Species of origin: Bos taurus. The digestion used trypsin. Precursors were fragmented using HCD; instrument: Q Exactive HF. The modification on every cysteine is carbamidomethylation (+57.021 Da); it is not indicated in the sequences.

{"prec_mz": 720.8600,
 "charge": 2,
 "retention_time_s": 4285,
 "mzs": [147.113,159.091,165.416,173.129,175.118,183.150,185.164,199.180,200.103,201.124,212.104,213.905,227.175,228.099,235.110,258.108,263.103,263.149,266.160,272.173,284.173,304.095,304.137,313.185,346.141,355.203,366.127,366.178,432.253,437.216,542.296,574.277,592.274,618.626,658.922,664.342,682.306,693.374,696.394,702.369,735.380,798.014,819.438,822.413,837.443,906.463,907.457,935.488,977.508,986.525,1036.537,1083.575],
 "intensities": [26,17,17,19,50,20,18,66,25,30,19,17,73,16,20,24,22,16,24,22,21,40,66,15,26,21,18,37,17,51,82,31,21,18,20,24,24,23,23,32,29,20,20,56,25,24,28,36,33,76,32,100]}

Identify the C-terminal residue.
Arginine (R)

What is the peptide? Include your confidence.
EGAFTLSAMTSGIR, 99%

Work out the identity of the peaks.
175.12 [y1+]; 258.11 [b3+]; 432.25 [y4+]; 664.34 [y6+]; 735.38 [y7+]; 822.41 [y8+]; 935.49 [y9+]; 1036.54 [y10+]

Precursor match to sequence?
-1.7 ppm, based on a calculated m/z of 720.8612.

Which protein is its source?
Myosin phosphatase Rho interacting protein (MPRIP, A0A3Q1NK54), residues 450 to 463; it is shared, with other genes numbering 1.